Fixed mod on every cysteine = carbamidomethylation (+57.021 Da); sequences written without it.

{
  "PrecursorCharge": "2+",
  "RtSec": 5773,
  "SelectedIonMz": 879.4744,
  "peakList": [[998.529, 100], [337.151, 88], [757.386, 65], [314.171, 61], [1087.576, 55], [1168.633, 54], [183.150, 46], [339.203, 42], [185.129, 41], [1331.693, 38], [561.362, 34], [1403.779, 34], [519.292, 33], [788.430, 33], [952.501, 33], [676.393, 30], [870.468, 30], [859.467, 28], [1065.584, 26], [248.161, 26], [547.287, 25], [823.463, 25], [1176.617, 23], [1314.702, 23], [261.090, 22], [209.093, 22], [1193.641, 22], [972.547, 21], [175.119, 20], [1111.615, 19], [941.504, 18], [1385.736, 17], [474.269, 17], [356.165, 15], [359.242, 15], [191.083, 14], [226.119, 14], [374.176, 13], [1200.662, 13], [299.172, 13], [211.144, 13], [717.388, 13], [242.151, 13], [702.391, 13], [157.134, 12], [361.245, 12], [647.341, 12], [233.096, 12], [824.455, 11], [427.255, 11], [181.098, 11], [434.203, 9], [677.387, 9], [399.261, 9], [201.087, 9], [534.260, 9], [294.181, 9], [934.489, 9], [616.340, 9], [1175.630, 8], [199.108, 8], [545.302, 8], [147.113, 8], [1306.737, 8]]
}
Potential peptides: {"LAEIYGIGALPADDLAR": "high, 99%"}
Theoretical neutral mass: 1756.9359 Da; Error: -1.0 ppm; Matched intensity: 39%; Bonds covered: 12 of 16; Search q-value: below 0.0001; From protein: Penicillin amidase (Pden_4002, A1B974); Residues: 97-113; Neutral mass: 1756.934 Da
Identified fragments:
  157.13 a2
  175.12 y1
  185.13 b2
  242.15 IGA internal
  299.17 GIGA internal
  314.17 b3
  339.20 GALP internal
  359.24 y3
  399.26 a4
  427.26 b4
  474.27 y4
  647.34 b6
  757.39 y7
  870.47 y8
  941.50 y9
  998.53 y10
  1111.62 y11
  1168.63 y12
  1331.69 y13
Probably mixed in: EMLANIDLAATAEQLR (2+), giving b2 261.09, b3 374.18, y4 545.30, y5 616.34, y6 717.39, y7 788.43, y8 859.47, y9 972.55, y10 1087.58, y11 1200.66, y12 1314.70, y13 1385.74

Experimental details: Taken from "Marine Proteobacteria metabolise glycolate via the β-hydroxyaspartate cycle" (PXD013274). The sample comes from Paracoccus denitrificans PD1222. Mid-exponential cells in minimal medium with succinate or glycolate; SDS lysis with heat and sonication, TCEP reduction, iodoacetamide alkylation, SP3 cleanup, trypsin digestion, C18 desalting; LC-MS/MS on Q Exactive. Recorded for this sample: strain: PD1222; material: cells; time: mid-exponential phase; extract: SDS lysate, tryptic peptides (SP3). Digestion enzyme: trypsin. MS/MS acquired on Q Exactive.